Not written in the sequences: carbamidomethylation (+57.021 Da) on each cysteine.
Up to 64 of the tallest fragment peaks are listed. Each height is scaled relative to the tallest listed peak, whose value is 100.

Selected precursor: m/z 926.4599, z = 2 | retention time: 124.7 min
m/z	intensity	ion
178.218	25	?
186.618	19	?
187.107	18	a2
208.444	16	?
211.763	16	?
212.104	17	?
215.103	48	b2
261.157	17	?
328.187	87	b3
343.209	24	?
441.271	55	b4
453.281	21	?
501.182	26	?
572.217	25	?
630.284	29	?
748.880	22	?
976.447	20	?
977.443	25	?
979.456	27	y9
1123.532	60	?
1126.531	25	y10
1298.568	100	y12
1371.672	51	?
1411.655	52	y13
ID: DVILLGDFNADCASLTK
Conf.: high, 90%
Chemical formula: C80H130N20O28S
Bond coverage: 6 of 16
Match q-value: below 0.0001
Protein: Deoxyribonuclease-1-like 1 (DNASE1L1, P49184)
Position in protein: 176-192
Protein's organism: Homo sapiens
Observed mass: 1850.905 Da
Residues whose order the peaks leave open: D1-V2, G6-D7, N9-K17

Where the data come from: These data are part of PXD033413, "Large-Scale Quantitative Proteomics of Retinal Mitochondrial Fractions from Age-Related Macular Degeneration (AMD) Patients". Sampled organism(s): Homo sapiens. The sample: material: retinal pigment epithelium, organelle-enriched fraction; clinical group: no AMD (Minnesota Grading System stage 1). Proteins were cut into peptides with trypsin. Data were collected on Orbitrap Fusion Lumos.